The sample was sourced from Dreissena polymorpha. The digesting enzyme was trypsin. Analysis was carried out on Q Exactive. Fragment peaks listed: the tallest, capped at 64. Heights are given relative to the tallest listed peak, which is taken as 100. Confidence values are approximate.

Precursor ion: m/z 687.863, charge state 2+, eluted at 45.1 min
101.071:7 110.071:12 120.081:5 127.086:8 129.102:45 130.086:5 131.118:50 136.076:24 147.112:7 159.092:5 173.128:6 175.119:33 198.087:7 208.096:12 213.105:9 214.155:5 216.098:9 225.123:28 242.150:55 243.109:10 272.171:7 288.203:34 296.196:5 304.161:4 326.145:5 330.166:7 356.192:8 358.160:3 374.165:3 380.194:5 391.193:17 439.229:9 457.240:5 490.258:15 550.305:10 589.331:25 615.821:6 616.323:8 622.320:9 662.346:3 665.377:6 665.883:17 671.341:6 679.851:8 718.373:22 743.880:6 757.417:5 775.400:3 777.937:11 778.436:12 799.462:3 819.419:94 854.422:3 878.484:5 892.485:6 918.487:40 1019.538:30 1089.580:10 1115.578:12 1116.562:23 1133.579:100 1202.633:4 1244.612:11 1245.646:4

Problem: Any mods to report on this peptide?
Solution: No modification to report.

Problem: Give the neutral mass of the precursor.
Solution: That works out to 1373.711 Da: (m/z − 1.00728) × 2.

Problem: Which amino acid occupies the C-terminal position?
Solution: Residue: arginine (R).

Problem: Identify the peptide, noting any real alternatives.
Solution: {"LQNTVTEVVSER": "secure, 99%"}

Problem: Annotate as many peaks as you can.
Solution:
y1	175.12
y2	304.16
y3	391.19
y4	490.26
y5	589.33
y6	718.37
y7	819.42
y8	918.49
y9	1019.54
y10	1133.58
b2	242.15
b3	356.19
b4	457.24
y3-NH3	374.17
y10-H2O	1115.58
y10-NH3	1116.56
y11-NH3	1244.61
y11-H2O 2+	622.32
b2-NH3	225.12
b4-H2O	439.23
a2	214.16
internal-NT-H2O	198.09
internal-NT	216.10
internal-QN	243.11
internal-VTE	330.17
immonium Q	101.07

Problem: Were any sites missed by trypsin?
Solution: None were missed.

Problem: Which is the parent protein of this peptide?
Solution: Piwi (DPMN_150059, A0A9D4J1P3), residues 241 to 252.

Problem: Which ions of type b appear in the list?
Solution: b2, b3 and b4.